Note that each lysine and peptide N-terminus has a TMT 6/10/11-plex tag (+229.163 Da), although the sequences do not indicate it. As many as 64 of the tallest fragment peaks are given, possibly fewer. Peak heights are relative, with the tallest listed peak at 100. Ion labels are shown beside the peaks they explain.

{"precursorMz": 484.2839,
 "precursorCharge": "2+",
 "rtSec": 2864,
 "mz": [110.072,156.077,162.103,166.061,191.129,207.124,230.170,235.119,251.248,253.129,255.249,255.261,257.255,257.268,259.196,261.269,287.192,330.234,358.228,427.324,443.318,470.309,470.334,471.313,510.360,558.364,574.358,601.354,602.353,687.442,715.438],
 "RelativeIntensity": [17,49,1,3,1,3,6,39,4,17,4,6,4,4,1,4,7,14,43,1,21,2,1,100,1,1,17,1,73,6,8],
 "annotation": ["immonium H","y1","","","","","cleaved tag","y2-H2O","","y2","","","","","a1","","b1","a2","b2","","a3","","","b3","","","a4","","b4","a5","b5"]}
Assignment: GALMLPH (prob. 98%)
PTMs: only the fixed ones; Formula: C41[13C]4H75N10[15N]O10S; Theoretical neutral mass: 966.5524 Da; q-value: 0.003; Precursor neutral mass: 966.553 Da; Order not fixed by the main ion series: none

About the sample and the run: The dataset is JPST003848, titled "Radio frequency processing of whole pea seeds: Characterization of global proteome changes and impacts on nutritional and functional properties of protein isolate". Taxonomy: Lathyrus oleraceus subsp. oleraceus. Sample details: material: seed protein isolate. Enzymatic digestion was performed using trypsin. These spectra were measured on Q Exactive.